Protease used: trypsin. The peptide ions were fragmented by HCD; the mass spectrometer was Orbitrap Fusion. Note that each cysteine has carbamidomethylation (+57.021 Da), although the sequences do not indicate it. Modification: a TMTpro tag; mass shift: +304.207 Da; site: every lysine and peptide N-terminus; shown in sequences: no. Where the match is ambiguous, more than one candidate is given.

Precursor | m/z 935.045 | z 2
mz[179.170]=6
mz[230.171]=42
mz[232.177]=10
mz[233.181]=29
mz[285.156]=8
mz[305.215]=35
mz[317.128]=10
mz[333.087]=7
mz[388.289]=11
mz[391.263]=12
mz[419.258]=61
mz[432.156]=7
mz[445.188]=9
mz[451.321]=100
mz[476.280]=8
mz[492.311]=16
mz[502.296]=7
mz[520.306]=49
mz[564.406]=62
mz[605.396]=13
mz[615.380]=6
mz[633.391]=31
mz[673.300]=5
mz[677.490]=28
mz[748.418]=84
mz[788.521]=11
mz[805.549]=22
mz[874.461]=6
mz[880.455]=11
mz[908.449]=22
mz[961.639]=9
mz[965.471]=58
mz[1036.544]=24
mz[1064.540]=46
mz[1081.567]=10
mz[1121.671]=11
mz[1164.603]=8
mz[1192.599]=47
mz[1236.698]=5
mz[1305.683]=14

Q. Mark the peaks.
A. internal GVQ 285.156, whole tag 305.215, internal CGV 317.128, internal DCG 333.087, a1 391.263, b1 419.258, internal DCGV 432.156, internal CGVQ 445.188, y1 451.321, a2 492.311, b2-H2O 502.296, b2 520.306, y2 564.406, a3 605.396, b3-H2O 615.380, b3 633.391, y3 677.490, b4 748.418, y4-NH3 788.521, y4 805.549, a5 880.455, b5 908.449, y6 961.639, b6 965.471, a7 1036.544, b7 1064.540, y7 1121.671, a8 1164.603, b8 1192.599, y8 1236.698, b9 1305.683

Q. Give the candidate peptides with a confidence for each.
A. NTLDCGVQILK
Estimated confidence: secure, 99%